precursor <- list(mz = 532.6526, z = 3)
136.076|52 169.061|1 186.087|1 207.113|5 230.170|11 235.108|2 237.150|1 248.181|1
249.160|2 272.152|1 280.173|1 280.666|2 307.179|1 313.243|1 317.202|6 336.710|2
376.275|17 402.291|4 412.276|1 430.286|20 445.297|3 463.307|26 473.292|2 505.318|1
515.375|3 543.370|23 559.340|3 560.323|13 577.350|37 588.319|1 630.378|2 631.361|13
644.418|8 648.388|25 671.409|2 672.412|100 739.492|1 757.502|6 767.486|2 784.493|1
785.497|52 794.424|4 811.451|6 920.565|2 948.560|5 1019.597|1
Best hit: (tmt)-SIIELYANSK(tmt) (99%)
Molecular formula: C67[13C]8H124N14[15N]2O21
Calculated mass: 1594.9336 Da
Bond coverage: 9 of 9
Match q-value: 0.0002
Neutral mass: 1594.936 Da
Residues the ladder does not order: none
Interpreted peaks: 136.076 = Y immonium; 186.087 = int AN; 207.113 = int YA-CO; 230.170 = whole tag; 235.108 = int YA; 280.173 = y3-H2O++; 280.666 = y3-NH3++; 317.202 = b1+; 376.275 = y1+; 402.291 = a2+; 412.276 = b2-H2O+; 430.286 = b2+; 445.297 = y2-H2O+; 463.307 = y2+; 515.375 = a3+; 543.370 = b3+; 559.340 = y3-H2O+; 560.323 = y3-NH3+; 577.350 = y3+; 630.378 = y4-H2O+; 631.361 = y4-NH3+; 644.418 = a4+; 648.388 = y4+; 672.412 = b4+; 757.502 = a5+; 767.486 = b5-H2O+; 785.497 = b5+; 794.424 = y5-NH3+; 811.451 = y5+; 920.565 = a6+; 948.560 = b6+; 1019.597 = b7+

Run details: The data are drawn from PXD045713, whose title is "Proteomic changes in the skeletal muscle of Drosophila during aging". The sample comes from Drosophila melanogaster. Recorded for this sample: run type: fraction series; strain: w1118; material: thorax (skeletal muscle), male; mixed conditions: age 1 week and 8 weeks; fraction: 9. Enzymatic digestion was performed using trypsin. Acquired on Orbitrap Fusion with HCD.